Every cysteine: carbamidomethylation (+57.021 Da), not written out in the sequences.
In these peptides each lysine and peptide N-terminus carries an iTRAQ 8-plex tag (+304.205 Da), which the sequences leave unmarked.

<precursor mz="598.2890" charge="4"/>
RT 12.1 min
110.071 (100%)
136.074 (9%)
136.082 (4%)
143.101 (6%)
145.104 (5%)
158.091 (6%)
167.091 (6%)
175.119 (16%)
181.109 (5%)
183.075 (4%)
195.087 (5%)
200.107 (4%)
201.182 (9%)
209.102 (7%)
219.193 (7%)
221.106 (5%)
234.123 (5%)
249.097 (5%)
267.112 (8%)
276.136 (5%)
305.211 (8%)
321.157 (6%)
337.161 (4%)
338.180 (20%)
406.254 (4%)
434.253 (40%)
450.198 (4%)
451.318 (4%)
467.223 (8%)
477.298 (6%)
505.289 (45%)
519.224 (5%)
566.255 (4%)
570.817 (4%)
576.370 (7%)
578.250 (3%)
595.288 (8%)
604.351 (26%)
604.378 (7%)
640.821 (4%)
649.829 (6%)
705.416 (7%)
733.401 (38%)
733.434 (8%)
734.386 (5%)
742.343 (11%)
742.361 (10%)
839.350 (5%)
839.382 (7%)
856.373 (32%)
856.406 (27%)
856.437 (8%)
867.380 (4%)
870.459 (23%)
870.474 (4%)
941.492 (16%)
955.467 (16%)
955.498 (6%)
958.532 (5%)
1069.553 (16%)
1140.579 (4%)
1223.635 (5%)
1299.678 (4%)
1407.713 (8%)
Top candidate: EAVEHAQATGHVNFQEYR
Confidence: 0.99
Not ruled out: none
PTMs: only the fixed ones
Molecular formula: C97[13C]7H156N31[15N]O33
Calculated mass: 2389.1718 Da
Precursor error: -18.8 ppm
Intensity explained: 76%
Bonds covered: 16 of 17
Measured neutral mass: 2389.127 Da
Stretches of unproven order: T9-G10
Explained peaks: Imm-H 110.071 | Imm-Y 136.074 | y1-NH3+ 158.091 | internal-GH-CO 167.091 | y1+ 175.119 | internal-HA-CO 181.109 | internal-GH 195.087 | internal-HA 209.102 | internal-EH-H2O 249.097 | internal-EH 267.112 | internal-FQ 276.136 | intact tag 305.211 | y2-NH3+ 321.157 | internal-HAQ 337.161 | y2+ 338.180 | a1+ 406.254 | b1+ 434.253 | y3-NH3+ 450.198 | y3+ 467.223 | a2+ 477.298 | b2+ 505.289 | internal-NFQE 519.224 | y9-H2O++ 566.255 | a3+ 576.370 | y4-NH3+ 578.250 | y4+ 595.288 | b3+ 604.351 | b10-H2O++ 640.821 | b10++ 649.829 | b4+ 733.401 | y5+ 742.343 | y6-NH3+ 839.382 | y6+ 856.406 | b5+ 870.459 | b6+ 941.492 | y7+ 955.467 | b7+ 1069.553 | b8+ 1140.579 | b9-H2O+ 1223.635

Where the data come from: Biological source: Arachis hypogaea. Recorded for this sample: run type: fraction series; material: shell; extract: high-pH reversed-phase peptide fraction; itraq channels: mixed treatment conditions. Enzyme used for proteolysis: trypsin. Measured on TripleTOF 5600.